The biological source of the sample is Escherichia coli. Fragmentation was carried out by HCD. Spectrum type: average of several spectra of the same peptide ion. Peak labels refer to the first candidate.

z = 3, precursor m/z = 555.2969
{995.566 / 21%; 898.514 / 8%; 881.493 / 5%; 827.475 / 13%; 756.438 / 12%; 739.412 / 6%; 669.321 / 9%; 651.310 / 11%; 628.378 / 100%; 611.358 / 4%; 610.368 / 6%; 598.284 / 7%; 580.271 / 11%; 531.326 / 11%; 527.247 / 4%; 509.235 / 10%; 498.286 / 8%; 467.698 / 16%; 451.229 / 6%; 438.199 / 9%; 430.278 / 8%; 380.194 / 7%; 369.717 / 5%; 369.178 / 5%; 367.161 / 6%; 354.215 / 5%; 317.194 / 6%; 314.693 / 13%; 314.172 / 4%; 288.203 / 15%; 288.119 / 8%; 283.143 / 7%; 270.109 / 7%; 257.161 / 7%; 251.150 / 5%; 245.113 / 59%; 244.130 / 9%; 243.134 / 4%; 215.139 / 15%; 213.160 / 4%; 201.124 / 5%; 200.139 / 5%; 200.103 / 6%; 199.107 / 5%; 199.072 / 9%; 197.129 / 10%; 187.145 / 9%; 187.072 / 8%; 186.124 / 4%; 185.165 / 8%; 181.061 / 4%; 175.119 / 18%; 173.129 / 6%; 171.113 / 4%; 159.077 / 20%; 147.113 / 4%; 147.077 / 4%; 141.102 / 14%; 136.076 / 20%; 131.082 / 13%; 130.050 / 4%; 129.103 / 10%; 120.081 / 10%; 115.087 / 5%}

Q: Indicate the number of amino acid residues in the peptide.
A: Length: 18 residues.

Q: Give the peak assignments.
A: y1 = 175.119; y3 = 317.194; y4 = 430.278; y5 = 531.326; y6 = 628.378; y6²⁺ = 314.693; y7 = 756.438; y8 = 827.475; y9 = 898.514; y10 = 995.566; y10²⁺ = 498.286; b3 = 288.119; b6 = 527.247; b7 = 598.284; b8 = 669.321; y5-H2O²⁺ = 257.161; y6-H2O = 610.368; y6-NH3 = 611.358; y7-NH3 = 739.412; y7-H2O²⁺ = 369.717; y9-NH3 = 881.493; b2-H2O = 199.072; b3-H2O = 270.109; b4-H2O = 367.161; b5-H2O = 438.199; b6-H2O = 509.235; b7-H2O = 580.271; b8-H2O = 651.310; SA-CO internal = 131.082; SA internal = 159.077; PT-CO internal = 171.113; TL-CO internal = 187.145; TL-H2O internal = 197.129; PT internal = 199.107; AQ internal = 200.103; TL internal = 215.139

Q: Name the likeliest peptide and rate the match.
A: ESAPAAAAPAAQPTLAAR, secure